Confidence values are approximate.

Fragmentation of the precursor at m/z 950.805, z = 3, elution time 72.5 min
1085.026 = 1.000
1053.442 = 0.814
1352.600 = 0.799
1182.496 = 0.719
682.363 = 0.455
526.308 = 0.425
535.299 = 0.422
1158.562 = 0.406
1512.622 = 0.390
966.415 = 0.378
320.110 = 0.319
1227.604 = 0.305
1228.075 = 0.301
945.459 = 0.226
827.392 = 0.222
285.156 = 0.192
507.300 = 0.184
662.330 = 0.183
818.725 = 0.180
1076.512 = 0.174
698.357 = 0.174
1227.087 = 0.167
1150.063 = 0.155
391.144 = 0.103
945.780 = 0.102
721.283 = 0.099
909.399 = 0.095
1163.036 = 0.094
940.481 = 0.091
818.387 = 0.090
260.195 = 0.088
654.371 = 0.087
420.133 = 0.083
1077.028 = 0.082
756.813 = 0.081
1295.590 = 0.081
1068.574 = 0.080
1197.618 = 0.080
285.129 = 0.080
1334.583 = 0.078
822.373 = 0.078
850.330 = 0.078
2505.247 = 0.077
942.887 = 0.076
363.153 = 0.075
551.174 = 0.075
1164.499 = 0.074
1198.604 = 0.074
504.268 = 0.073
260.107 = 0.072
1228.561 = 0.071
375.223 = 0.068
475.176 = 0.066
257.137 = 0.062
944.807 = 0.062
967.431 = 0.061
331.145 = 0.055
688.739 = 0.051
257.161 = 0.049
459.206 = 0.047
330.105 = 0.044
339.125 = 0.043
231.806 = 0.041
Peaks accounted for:
mz,ion
526.308,y4
698.357,y6 +GD
827.392,y7 +E
940.481,y8 +L
1068.574,y9 +K
1197.618,y10 +E
1085.026,y19²⁺
1158.562,y20²⁺ +F
1227.087,y21²⁺ +H
285.156,b3 +GNL
535.299,b5 +LH
682.363,b6 +F
1077.028,b19²⁺
1163.036,b21²⁺ +GD
1076.512,y19-NH3²⁺
818.387,b15-H2O²⁺
257.161,a3
507.300,a5
654.371,a6
944.807,p-H2O³⁺
Proposed sequence: GNLLHFPSSQGEEEKEKLEGDHTIR 0.90
PTMs: none
Elemental formula: C122H192N36O43

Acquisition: Sampled organism(s): Homo sapiens. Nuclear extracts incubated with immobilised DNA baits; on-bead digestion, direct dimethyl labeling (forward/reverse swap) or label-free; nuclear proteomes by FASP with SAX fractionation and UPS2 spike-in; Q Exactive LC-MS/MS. Experimental condition: strain: K562; treatment: none (nuclear proteome); extract: nuclear extract, FASP digest; method: label-free, SAX fractionation; fraction: SAX pH 5. The protease used was trypsin. Fragmented using HCD.